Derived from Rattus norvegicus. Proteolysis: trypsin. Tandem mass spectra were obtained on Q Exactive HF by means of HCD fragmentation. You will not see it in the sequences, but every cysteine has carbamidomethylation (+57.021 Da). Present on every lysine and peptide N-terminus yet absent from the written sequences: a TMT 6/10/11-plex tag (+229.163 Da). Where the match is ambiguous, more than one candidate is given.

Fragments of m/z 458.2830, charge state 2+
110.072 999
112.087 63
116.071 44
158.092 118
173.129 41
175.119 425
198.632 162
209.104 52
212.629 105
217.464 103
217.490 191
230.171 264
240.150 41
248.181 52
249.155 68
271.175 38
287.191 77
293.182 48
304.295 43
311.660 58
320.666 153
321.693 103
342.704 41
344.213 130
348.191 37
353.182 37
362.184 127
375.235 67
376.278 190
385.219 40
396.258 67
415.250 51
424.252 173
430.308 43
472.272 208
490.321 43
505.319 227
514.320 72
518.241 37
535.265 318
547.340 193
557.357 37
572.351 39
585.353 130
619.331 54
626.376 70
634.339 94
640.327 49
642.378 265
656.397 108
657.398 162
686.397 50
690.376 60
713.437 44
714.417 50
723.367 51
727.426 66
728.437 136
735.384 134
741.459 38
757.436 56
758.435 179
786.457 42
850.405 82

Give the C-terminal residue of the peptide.
Arginine [R].

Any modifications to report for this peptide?
No reportable modification.

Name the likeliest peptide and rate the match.
#1 NAVAGVR - high

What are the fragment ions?
y1 at 175.119, y6 at 572.351, b1 at 344.213, b2 at 415.250, b3 at 514.320, b4 at 585.353, b5 at 642.378, y1-NH3 at 158.092, y4-NH3 at 385.219, a4 at 557.357, R-NH3 immonium at 112.087, tag ion at 230.171
Further peaks fit a co-eluting peptide: GHTDTVCSLR (3+), giving y3 at 375.235, b2 at 424.252, y4 at 535.265, y5 at 634.339, b4 at 640.327, y6 at 735.384, y7 at 850.405